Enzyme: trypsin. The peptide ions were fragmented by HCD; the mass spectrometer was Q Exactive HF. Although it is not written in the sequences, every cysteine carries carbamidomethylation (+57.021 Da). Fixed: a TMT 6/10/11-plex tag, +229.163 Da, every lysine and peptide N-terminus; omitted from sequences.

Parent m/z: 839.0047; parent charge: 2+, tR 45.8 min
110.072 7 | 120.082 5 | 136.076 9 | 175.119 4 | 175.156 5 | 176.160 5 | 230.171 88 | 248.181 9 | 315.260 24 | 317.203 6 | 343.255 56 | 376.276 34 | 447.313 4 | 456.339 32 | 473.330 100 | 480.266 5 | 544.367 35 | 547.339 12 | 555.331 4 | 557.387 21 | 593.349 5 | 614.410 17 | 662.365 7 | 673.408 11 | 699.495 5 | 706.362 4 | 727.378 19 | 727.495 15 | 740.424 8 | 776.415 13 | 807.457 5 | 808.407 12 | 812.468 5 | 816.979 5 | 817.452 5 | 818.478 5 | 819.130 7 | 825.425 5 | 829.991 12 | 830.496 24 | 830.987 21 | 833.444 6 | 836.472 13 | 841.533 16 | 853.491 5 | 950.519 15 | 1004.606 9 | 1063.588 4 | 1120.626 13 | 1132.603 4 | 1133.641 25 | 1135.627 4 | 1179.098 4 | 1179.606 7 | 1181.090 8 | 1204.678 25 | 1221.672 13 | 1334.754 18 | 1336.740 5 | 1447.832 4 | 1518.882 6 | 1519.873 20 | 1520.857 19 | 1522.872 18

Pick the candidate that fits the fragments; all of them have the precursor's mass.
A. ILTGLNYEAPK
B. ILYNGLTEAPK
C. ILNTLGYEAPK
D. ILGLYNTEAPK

Answer: A, ILTGLNYEAPK.

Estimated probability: 99%
Annotation: 136.076 Y immonium | 230.171 whole tag | 315.260 a1 | 343.255 b1 | 376.276 y1 | 456.339 b2 | 473.330 y2 | 544.367 y3 | 557.387 b3 | 614.410 b4 | 673.408 y4 | 699.495 a5 | 727.495 b5 | 829.991 parent-H2O++ | 830.496 parent-NH3++ | 836.472 y5 | 841.533 b6 | 950.519 y6 | 1004.606 b7 | 1120.626 y8 | 1133.641 b8 | 1204.678 b9 | 1221.672 y9 | 1334.754 y10
Another precursor seems to contribute: SYIFIYDGNK, charge 2, m/z 839.47; its peaks: 480.266 b2 | 547.339 y3 | 593.349 b3 | 662.365 y4 | 740.424 b4